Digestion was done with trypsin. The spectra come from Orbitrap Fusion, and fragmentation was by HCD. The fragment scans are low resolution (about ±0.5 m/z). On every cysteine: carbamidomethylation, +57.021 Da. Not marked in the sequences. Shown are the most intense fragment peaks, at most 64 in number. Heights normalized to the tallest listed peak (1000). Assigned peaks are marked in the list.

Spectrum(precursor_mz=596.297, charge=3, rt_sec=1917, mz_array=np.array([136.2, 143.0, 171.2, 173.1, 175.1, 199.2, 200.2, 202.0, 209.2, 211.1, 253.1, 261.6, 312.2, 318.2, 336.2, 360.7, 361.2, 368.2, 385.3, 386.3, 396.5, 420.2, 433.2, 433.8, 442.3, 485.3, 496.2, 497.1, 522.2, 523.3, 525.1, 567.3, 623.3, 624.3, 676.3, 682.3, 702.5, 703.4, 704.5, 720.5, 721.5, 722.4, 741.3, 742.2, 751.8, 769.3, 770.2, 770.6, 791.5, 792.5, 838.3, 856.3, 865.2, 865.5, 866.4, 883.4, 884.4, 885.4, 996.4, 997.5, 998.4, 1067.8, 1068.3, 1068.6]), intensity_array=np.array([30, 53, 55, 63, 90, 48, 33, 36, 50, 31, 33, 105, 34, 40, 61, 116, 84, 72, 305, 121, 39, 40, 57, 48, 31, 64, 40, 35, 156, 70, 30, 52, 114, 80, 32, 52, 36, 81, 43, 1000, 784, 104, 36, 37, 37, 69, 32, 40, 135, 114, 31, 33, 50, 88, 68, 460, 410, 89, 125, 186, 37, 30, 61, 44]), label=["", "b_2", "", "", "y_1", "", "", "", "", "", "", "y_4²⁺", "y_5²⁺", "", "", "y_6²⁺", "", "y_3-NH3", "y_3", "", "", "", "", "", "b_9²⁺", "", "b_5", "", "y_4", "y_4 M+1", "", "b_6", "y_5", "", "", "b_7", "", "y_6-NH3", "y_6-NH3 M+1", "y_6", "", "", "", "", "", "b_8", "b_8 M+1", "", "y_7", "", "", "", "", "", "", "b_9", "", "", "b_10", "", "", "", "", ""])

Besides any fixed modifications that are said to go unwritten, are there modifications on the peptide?
Negative.

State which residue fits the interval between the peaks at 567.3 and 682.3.
gap=115.0; residue=aspartate (D); residue mass=115.0

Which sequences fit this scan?
AATDHADSNLAPTHPIR [0.99]

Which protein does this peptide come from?
14-3-3 domain-containing protein (AB1Y20_000121, A0AB34K6X7), residues 157 to 173.

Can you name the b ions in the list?
b2, b5, b6, b7, b8, b9 and b10.

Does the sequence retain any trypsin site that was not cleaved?
No site was missed.

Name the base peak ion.
Peak at m/z 720.5, assigned y_6: the last 6 residues (PTHPIR), charge 1+.